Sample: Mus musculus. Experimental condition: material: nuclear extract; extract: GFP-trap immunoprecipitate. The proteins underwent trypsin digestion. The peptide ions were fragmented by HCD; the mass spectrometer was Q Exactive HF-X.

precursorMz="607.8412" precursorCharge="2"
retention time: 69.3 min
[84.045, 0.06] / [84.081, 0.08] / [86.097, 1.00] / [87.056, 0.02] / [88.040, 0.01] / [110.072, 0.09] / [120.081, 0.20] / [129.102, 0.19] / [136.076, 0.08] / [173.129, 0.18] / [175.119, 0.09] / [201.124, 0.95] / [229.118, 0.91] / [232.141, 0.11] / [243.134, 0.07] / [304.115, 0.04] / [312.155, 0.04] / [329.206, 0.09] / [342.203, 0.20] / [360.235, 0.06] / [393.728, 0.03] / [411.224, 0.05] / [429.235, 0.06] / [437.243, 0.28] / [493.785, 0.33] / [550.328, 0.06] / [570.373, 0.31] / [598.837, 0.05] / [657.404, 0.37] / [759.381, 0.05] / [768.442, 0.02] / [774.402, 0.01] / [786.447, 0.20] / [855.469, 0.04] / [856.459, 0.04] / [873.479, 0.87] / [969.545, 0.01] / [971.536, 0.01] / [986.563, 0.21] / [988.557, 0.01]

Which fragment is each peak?
84.05 = imm(E-H2O); 84.08 = imm(K-NH3); 86.10 = imm(L/I); 88.04 = a1; 175.12 = y1; 201.12 = a2; 229.12 = b2; 232.14 = y2; 304.12 = internal SES; 329.21 = y6²⁺; 342.20 = b3; 360.24 = y3; 393.73 = y7²⁺; 411.22 = b4-H2O; 429.24 = b4; 437.24 = y8²⁺; 493.79 = y9²⁺; 550.33 = y10²⁺; 570.37 = y5; 598.84 = parent-H2O²⁺; 657.40 = y6; 768.44 = y7-H2O; 786.45 = y7; 855.47 = y8-H2O; 856.46 = y8-NH3; 873.48 = y8; 969.55 = y9-NH3; 986.56 = y9

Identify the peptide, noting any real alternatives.
DLISESPIKGR - very strong, 99%

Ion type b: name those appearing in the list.
b2, b3 and b4.

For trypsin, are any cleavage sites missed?
1 altogether: after K9.

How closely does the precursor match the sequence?
Calculated m/z: 607.8406; error: +1.0 ppm.

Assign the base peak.
For m/z 86.097, the assignment is imm(L/I): the immonium ion of leucine or isoleucine.